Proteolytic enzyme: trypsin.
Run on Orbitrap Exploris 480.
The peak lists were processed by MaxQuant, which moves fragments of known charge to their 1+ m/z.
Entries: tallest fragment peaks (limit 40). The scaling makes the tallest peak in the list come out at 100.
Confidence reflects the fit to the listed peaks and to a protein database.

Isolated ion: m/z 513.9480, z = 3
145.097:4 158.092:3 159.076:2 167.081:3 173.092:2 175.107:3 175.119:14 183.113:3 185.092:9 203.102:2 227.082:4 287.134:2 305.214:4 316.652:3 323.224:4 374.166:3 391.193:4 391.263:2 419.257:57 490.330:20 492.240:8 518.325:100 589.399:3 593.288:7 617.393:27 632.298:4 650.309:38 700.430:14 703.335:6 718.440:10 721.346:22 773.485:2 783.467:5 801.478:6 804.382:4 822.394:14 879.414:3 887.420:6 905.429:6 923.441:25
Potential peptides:
  [+304.2071]-NVVTTAGTTSER (prob. 99%)
PTMs: a TMTpro tag on the N-terminus | Calculated monoisotopic mass: 1538.8225 Da | Precursor mass error: -0.2 ppm
Fragment annotation:
m/z 175.119: y1 +R
m/z 391.193: y3 +SE
m/z 492.240: y4 +T
m/z 593.288: y5 +T
m/z 650.309: y6 +G
m/z 721.346: y7 +A
m/z 822.394: y8 +T
m/z 923.441: y9 +T
m/z 419.257: b1 +[+304.2071]-N
m/z 518.325: b2 +V
m/z 617.393: b3 +V
m/z 718.440: b4 +T
m/z 158.092: y1-NH3
m/z 287.134: y2-NH3
m/z 374.166: y3-NH3
m/z 632.298: y6-H2O
m/z 316.652: y6-H2O^2+
m/z 703.335: y7-H2O
m/z 804.382: y8-H2O
m/z 905.429: y9-H2O
m/z 700.430: b4-H2O
m/z 801.478: b5-H2O
m/z 391.263: a1
m/z 490.330: a2
m/z 589.399: a3
m/z 145.097: internal TA-CO
m/z 159.076: internal GT
m/z 173.092: internal TA
m/z 175.107: internal TT-CO
m/z 185.092: internal TT-H2O
m/z 203.102: internal TT
m/z 305.214: tag ion